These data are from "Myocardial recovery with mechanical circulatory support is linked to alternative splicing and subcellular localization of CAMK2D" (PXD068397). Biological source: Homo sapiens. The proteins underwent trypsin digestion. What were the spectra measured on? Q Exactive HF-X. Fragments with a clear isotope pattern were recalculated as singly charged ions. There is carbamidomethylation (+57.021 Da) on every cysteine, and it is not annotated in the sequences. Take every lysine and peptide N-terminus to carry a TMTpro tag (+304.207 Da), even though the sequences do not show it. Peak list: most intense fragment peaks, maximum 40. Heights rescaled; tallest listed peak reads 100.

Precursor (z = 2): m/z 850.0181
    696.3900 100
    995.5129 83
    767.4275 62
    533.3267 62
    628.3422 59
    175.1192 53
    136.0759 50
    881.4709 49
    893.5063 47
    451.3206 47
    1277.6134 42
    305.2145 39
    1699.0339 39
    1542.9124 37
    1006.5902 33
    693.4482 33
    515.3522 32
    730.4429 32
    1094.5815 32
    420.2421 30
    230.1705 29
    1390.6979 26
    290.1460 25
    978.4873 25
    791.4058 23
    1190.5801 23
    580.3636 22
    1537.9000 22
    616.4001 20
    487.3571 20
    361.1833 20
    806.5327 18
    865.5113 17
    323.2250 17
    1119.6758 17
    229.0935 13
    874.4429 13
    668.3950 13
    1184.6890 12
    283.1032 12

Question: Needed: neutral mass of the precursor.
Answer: 1698.022 Da, from (m/z − 1.00728) × 2.

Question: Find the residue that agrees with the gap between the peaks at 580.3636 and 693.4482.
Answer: Taking the difference yields 113.0846, in agreement with leucine or isoleucine (L/I), residue mass 113.0841.

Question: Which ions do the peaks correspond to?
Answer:
451.3206  y1 +K
580.3636  y2 +E
693.4482  y3 +L
806.5327  y4 +I
1184.6890  y7 +TNY
515.3522  b2 +PI
616.4001  b3 +T
730.4429  b4 +N
893.5063  b5 +Y
1006.5902  b6 +I
1119.6758  b7 +L
487.3571  a2
865.5113  a5
1699.0339  prec
136.0759  immonium Y
305.2145  cleaved tag

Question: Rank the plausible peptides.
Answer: PITNYILEK (99%)